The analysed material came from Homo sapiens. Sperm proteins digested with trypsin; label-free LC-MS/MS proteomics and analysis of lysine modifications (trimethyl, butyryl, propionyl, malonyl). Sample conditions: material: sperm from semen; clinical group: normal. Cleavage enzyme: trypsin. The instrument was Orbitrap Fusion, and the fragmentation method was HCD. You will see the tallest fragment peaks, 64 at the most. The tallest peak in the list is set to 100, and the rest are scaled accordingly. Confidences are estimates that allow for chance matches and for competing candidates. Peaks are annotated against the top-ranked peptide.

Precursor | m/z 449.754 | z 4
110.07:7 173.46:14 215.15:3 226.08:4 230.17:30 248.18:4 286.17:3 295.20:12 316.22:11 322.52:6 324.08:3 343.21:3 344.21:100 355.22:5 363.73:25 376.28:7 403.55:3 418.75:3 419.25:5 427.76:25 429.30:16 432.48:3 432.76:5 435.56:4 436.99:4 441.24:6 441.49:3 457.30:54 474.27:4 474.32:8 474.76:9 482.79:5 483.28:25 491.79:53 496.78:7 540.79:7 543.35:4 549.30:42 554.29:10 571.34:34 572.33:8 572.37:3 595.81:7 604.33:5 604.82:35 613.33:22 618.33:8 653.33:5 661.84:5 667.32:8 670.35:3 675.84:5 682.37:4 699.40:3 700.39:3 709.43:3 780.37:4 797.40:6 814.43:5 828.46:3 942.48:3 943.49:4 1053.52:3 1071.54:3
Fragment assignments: 376.28 [y(1)], 295.20 [y(3) 2+], 363.73 [y(4) 2+], 427.76 [y(5) 2+], 491.79 [y(6) 2+], 549.30 [y(7) 2+], 613.33 [y(8) 2+], 670.35 [y(9) 2+], 344.21 [b(1)], 457.30 [b(2)], 571.34 [b(3)], 699.40 [b(4)], 814.43 [b(5)], 942.48 [b(6)], 572.37 [y(3)-NH3], 709.43 [y(4)-NH3], 355.22 [y(4)-NH3 2+], 419.25 [y(5)-NH3 2+], 483.28 [y(6)-NH3 2+], 540.79 [y(7)-NH3 2+], 604.33 [y(8)-H2O 2+], 604.82 [y(8)-NH3 2+], 661.84 [y(9)-NH3 2+], 682.37 [b(4)-NH3], 797.40 [b(5)-NH3], 1053.52 [b(7)-NH3], 316.22 [a(1)], 429.30 [a(2)], 543.35 [a(3)], 110.07 [imm H], 230.17 [tag ion]
Ranked matches:
- [+229.1629]-NLNQDQQHGRK[+229.1629]	99%
PTMs: a TMT 6/10/11-plex tag on the N-terminus and a TMT 6/10/11-plex tag on K11
Formula: C69[13C]8H128N24[15N]2O23
Calculated mass: 1794.9855 Da
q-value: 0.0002
Protein match: Semenogelin-1 (SEMG1, P04279)
Position in protein: 272-282
Organism: Homo sapiens
Neutral mass: 1794.987 Da